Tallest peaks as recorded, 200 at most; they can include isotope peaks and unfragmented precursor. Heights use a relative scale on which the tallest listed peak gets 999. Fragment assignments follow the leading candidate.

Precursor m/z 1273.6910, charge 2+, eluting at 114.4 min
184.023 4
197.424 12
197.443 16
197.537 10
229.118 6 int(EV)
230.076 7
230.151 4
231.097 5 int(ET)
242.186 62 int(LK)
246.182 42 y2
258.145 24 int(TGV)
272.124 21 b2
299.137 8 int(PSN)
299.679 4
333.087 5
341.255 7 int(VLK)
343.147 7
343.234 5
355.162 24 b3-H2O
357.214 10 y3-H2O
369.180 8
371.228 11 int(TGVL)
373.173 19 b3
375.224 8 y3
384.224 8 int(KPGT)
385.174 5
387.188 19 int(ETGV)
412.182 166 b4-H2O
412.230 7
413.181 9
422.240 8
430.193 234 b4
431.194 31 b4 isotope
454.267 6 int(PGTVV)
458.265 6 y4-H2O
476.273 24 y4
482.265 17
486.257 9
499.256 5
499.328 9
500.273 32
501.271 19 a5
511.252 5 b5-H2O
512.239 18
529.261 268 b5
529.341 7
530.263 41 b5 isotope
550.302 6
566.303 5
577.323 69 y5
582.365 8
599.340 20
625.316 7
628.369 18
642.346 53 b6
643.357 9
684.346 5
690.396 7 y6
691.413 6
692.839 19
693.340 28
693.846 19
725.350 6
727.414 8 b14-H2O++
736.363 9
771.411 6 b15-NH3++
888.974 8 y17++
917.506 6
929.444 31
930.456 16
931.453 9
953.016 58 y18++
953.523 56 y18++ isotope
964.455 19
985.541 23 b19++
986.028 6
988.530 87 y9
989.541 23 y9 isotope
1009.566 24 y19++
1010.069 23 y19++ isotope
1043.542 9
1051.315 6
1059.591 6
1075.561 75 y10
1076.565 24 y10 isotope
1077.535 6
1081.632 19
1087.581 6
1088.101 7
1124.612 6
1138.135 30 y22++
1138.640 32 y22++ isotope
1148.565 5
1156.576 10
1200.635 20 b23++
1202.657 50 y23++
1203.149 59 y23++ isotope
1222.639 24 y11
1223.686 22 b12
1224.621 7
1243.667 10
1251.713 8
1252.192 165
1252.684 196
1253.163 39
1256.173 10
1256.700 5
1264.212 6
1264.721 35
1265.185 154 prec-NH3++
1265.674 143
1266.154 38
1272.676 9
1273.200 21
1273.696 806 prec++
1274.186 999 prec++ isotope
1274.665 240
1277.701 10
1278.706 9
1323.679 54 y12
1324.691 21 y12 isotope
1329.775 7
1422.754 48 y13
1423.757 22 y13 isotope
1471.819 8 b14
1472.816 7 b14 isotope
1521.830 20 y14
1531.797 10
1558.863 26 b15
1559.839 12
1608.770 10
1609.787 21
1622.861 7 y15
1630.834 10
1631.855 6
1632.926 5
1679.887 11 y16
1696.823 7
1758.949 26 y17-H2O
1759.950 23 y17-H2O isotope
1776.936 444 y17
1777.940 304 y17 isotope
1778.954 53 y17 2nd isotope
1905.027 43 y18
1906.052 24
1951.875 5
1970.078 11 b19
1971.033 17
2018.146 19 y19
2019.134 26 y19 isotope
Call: (carb)-VETGVLKPGTVVTFSPSNITTEVK (0.90)
Molecular formula: C113H188N28O38 | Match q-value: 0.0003 | Precursor neutral mass: 2545.367 Da | Residues the ladder does not order: P16-N18

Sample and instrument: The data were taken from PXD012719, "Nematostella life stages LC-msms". Origin (species): Nematostella vectensis. The proteins were cleaved with trypsin. Spectra from Q Exactive, fragmentation method HCD.